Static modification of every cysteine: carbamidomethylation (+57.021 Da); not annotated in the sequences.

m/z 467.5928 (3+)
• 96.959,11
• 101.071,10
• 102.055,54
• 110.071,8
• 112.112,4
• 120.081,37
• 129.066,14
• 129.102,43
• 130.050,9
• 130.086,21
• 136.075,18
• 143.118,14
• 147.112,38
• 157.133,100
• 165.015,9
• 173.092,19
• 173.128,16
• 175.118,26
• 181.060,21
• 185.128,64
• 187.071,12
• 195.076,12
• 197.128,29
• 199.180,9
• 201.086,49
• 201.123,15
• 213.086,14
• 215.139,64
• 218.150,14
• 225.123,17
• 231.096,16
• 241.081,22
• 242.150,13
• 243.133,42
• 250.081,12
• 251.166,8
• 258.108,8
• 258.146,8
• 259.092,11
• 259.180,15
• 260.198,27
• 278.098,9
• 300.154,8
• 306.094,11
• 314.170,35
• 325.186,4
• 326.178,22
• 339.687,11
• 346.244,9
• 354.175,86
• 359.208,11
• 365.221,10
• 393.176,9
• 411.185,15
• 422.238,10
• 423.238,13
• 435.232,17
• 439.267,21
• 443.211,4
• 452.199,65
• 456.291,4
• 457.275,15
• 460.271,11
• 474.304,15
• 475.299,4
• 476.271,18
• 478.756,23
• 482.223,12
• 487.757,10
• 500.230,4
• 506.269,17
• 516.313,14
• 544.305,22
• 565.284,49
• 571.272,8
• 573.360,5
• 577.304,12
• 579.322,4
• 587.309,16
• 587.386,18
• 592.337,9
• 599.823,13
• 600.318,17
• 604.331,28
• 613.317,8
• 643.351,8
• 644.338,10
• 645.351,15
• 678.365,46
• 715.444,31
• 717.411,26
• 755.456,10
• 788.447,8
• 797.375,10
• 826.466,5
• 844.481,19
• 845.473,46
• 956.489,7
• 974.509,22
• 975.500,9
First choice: none found
Measured neutral mass: 1399.757 Da

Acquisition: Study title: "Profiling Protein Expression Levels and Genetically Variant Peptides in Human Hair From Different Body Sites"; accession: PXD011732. The origin of the sample is Homo sapiens. Protein cleavage by trypsin. These are HCD spectra acquired on Q Exactive.